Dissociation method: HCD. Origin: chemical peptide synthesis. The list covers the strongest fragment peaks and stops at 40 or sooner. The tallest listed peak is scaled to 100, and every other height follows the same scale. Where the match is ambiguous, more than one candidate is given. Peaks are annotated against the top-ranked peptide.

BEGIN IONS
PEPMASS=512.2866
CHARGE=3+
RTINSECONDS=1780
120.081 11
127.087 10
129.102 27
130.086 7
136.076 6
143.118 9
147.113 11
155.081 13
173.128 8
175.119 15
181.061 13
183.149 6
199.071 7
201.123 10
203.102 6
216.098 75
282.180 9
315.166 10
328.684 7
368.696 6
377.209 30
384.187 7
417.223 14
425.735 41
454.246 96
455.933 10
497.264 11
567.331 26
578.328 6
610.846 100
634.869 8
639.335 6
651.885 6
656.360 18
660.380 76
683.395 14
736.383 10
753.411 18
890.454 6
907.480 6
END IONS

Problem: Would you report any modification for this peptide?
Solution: Nope.

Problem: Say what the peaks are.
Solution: 175.119 [y1 +R] | 656.360 [y7] | 328.684 [y7(2+)] | 753.411 [y8 +P] | 377.209 [y8(2+)] | 425.735 [y9(2+) +P] | 907.480 [y10 +G] | 454.246 [y10(2+)] | 567.331 [y12(2+) +LL] | 610.846 [y13(2+) +S] | 660.380 [y14(2+) +V] | 216.098 [b2 +SQ] | 315.166 [b3 +V] | 639.335 [y7-17] | 736.383 [y8-17] | 368.696 [y8-17(2+)] | 417.223 [y9-17(2+)] | 890.454 [y10-17] | 199.071 [b2-17] | 384.187 [b4-18] | 127.087 [int. GP-28] | 155.081 [int. GP] | 173.128 [int. SL-28] | 201.123 [int. SL]

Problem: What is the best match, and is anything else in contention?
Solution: SQVSLLGPPPGGGGRR (confidence 0.99)

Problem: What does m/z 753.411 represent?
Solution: The ion y8 gives the peak at m/z 753.411; it corresponds to the last 8 residues (PPGGGGRR), charge 1+.

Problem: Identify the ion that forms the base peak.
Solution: m/z 610.846 represents y13(2+), namely the last 13 residues (SLLGPPPGGGGRR), charge 2+.

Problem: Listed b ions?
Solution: b2 and b3.